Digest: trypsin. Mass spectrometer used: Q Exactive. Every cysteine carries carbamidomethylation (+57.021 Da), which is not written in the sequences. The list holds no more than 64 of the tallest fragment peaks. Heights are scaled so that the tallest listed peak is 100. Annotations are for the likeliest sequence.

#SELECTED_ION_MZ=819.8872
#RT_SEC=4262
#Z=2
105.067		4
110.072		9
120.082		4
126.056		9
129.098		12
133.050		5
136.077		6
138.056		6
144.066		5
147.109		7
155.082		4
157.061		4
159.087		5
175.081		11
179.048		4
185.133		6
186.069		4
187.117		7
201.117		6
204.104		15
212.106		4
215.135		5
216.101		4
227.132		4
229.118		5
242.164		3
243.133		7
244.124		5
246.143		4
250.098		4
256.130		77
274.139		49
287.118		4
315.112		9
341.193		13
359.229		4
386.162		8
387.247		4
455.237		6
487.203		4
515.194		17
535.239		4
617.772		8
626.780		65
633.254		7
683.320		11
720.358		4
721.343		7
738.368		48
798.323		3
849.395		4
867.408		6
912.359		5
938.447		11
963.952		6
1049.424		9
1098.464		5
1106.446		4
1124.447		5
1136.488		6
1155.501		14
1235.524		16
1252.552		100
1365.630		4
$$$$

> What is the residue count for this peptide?
15 residues in total.

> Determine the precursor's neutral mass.
It comes to 1637.760 Da, via (m/z − 1.00728) × 2.

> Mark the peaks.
{"y11+": 1252.552, "b3-H2O+": 256.130, "y11++": 626.780, "b3+": 274.139, "y6+": 738.368, "PGCAE internal": 515.194, "y11-NH3+": 1235.524, "y10+": 1155.501, "y3+": 341.193, "y8+": 938.447, "y12++": 683.320, "imm H": 110.072, "PGC internal": 315.112, "y11-H2O++": 617.772, "y6-NH3+": 721.343, "y7+": 867.408, "y4+": 455.237, "y12+": 1365.630, "y7-H2O+": 849.395, "PWNH internal": 535.239, "b2-H2O+": 157.061, "a3+": 246.143, "PG internal": 155.082}

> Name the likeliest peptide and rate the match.
SSVLPGCAEPWNHGK
Confidence: secure, 99%

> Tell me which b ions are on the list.
b3.